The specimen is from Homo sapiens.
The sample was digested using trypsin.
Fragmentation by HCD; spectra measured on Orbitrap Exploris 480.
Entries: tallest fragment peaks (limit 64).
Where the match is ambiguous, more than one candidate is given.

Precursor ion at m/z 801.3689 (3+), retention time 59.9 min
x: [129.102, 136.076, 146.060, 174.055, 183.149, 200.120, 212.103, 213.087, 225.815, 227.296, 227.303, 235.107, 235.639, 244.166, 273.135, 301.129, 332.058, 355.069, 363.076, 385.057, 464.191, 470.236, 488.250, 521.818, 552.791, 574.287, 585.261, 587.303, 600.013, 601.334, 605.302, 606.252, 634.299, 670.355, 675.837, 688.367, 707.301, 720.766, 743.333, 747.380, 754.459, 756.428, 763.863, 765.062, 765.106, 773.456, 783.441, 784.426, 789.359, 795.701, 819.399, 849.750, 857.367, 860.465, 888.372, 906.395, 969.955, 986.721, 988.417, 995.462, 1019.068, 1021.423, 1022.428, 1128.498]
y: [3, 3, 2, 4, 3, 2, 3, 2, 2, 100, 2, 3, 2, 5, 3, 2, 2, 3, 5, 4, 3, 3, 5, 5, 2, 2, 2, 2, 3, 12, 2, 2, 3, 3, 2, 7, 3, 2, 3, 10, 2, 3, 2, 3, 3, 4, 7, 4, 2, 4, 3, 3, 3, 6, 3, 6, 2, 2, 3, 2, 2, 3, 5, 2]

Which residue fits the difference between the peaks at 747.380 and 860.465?
A residue mass of 113.084, that of leucine or isoleucine (L/I), matches the observed gap of 113.085.

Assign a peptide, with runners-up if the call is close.
HYYIGIIETTW(+3.99)DYASDHGEK
Probability: 0.90

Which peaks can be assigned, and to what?
y1-H2O = 129.102 | Y immonium = 136.076 | a2 = 273.135 | b2 = 301.129 | b3 = 464.191 | y4 = 470.236 | y5 = 585.261 | b10-H2O++ = 587.303 | y10++ = 606.252 | b5 = 634.299 | y12++ = 707.301 | y7 = 743.333 | b6 = 747.380 | precursor-NH3+++ = 795.701 | b7 = 860.465 | y8 = 906.395 | y17++ = 969.955 | y9 = 1021.423 | b19++ = 1128.498